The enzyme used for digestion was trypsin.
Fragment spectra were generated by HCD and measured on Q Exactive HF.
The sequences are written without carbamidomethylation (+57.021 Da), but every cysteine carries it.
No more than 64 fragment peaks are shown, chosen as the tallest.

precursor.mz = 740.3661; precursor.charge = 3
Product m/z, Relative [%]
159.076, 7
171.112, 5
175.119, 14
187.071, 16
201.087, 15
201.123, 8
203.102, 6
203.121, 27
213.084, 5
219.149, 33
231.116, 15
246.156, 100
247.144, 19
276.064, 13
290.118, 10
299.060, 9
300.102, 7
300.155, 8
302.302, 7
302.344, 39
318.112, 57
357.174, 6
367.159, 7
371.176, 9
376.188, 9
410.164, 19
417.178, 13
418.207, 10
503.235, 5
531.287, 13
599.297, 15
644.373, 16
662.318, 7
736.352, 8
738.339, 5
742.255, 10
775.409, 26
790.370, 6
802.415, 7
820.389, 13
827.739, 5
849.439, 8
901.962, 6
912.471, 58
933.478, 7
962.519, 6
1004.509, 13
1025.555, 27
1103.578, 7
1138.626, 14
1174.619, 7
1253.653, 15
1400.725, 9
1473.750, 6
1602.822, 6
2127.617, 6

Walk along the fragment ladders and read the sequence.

A neutral mass of 2218.076 Da follows from the precursor at m/z 740.3661 with charge 3+.

Here is the y series, read from the C-terminus and starting from water plus a proton (19.018):
y1 175.119: +156.101 = R
y2 246.156: +71.037 = A
y4 418.207: +172.051 = a mass that would fit D + G
y5 531.287: +113.080 = L/I
y6 644.373: +113.086 = L/I
y7 775.409: +131.036 = M
y8 912.471: +137.062 = H
y9 1025.555: +113.084 = L/I
y10 1138.626: +113.071 = L/I
y11 1253.653: +115.027 = D
y12 1400.725: +147.072 = F
y14 1602.822: +202.097 = a mass that would fit A + M, or T + T
Final y -> MH+: 616.26 = a gap, not read here

The b series is read from the N-terminus and starts from a proton (1.007):
b? 187.071: +186.064 = a mass that would fit W, or A + D, or E + G
b? 318.112: +131.041 = M
b? 417.178: +99.066 = V

Across the two ladders, b 417.178 to the complement of y 1602.822: 200.09 = a mass that would fit A + E

Result: [gap 186.064]MV[gap 200.09][gap 202.097]FDLLHMLL[gap 172.051]AR, incomplete where a mass is shown. Read L as L or I.

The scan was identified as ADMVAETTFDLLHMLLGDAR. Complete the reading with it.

- AD: calculated 186.064, observed 186.064
- AE: calculated 200.080, observed 200.09
- TT: calculated 202.095, observed 202.097
- GD: calculated 172.048, observed 172.051
Whole peptide: calculated 2218.076 Da, measured 2218.076.

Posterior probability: 99%
Interpreted peaks:
  159.08 a2
  171.11 int VA
  175.12 y1
  187.07 b2
  201.09 int AE
  203.10 int TT
  203.12 int MV-28
  231.12 int MV
  246.16 y2
  290.12 a3
  300.10 b3-18
  300.16 int VAE
  318.11 b3
  357.17 int LGDA
  376.19 int FDL
  417.18 b4
  418.21 y4
  531.29 y5
  644.37 y6
  775.41 y7
  901.96 y16^2
  912.47 y8
  1025.56 y9
  1138.63 y10
  1253.65 y11
  1400.73 y12
  1602.82 y14